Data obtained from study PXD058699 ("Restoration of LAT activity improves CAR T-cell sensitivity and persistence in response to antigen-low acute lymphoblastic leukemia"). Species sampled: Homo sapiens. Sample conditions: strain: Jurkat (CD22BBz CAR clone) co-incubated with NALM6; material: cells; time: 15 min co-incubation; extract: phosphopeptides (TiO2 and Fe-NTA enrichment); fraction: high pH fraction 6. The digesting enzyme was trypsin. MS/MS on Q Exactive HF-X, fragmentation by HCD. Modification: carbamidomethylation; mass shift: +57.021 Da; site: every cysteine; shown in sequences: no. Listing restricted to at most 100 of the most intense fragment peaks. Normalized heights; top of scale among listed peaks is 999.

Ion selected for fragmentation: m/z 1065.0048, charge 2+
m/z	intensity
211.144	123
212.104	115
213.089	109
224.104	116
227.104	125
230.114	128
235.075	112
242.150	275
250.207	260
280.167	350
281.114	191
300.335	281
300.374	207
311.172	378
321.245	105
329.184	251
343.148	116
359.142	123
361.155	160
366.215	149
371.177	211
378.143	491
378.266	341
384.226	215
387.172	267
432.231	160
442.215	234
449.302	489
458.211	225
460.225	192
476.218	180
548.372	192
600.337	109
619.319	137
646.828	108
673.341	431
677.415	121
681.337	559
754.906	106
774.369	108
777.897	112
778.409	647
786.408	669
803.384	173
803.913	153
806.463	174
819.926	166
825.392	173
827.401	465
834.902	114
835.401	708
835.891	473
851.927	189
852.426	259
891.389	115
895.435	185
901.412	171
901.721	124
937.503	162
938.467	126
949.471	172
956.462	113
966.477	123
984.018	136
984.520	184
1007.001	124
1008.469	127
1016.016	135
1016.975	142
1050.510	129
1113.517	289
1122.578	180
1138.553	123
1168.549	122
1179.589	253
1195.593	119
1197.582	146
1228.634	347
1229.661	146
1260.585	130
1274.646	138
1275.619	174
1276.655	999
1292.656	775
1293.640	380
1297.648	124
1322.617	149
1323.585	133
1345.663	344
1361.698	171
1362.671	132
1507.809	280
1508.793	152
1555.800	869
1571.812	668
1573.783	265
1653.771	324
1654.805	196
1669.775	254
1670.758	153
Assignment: VAASMPLS(ph)PGGQM(ox)EEVAGAVK(+4)
Estimated confidence: tentative, 50%
Not ruled out: VAASM(ox)PLS(ph)PGGQMEEVAGAVK(+4) - tentative, 45%
Localization is not certain.
Species: Homo sapiens; Observed mass: 2127.995 Da
Marked peaks for the first candidate: int(PGG) at 212.104, int(AAS) at 230.114, b3 at 242.150, y2 at 250.207, b4-H2O at 311.172, y3 at 321.245, b4 at 329.184, int(AASM) at 361.155, int(PLS(ph)) at 378.143, y4 at 378.266, int(ASMP) at 387.172, a5 at 432.231, b5-H2O at 442.215, y5 at 449.302, b5 at 460.225, y6 at 548.372, y13++ at 646.828, y7 at 677.415, y14-H3PO4++ at 681.337, y16-H3PO4++ at 786.408, y8 at 806.463, y16++ at 835.401, y17-H3PO4++ at 851.927, y17-H3PO4++ iso1 at 852.426, y18-H3PO4++ at 895.435, y20-H3PO4++ at 966.477, prec-H3PO4++ at 1016.016, y12 at 1195.593, y13-H2O at 1274.646, y13-NH3 at 1275.619, y13 at 1292.656, y16-H3PO4 at 1571.812, b17-H3PO4 at 1653.771, y16 at 1669.775